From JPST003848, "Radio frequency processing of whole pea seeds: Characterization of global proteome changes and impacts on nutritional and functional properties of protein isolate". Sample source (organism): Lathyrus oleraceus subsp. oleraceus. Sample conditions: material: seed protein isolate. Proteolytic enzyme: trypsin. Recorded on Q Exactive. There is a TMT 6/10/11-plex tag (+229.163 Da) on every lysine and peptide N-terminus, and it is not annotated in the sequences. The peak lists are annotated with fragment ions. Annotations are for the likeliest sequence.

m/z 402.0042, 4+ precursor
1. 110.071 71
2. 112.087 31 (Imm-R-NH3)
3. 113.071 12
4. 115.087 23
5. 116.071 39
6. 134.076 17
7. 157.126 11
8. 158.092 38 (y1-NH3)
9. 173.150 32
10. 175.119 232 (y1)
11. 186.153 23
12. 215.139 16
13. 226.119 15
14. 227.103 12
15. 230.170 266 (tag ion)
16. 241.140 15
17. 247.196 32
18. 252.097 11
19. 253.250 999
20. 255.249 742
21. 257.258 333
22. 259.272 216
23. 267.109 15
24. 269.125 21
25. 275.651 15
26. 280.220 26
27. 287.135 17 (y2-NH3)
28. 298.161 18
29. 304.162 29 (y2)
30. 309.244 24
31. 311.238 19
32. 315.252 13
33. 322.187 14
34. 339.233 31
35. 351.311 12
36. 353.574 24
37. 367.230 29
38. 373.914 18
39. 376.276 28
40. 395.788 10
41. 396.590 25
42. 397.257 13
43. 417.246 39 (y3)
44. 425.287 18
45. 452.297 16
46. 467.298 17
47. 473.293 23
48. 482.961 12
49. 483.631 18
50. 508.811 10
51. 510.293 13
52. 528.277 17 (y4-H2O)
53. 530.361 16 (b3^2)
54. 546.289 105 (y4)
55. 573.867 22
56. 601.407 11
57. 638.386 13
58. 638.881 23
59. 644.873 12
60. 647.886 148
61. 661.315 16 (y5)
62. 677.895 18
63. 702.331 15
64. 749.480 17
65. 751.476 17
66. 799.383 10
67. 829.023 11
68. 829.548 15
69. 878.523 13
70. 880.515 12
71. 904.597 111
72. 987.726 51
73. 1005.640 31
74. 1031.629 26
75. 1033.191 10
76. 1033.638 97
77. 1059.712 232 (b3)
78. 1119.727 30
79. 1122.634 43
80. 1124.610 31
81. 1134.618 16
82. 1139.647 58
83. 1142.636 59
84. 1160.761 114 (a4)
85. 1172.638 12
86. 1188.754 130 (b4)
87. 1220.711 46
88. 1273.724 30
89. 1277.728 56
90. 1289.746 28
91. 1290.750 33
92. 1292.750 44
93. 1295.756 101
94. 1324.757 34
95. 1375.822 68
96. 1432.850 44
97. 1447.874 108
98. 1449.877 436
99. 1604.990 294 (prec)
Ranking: {"KKDEIER": "highly likely, 90%"}
Elemental formula: C62[13C]12H128N15[15N]3O20
Theoretical neutral mass: 1603.9866 Da
Precursor mass error: +0.7 ppm
Bonds covered: 5 of 6
Order not fixed by the main ion series: K1-K2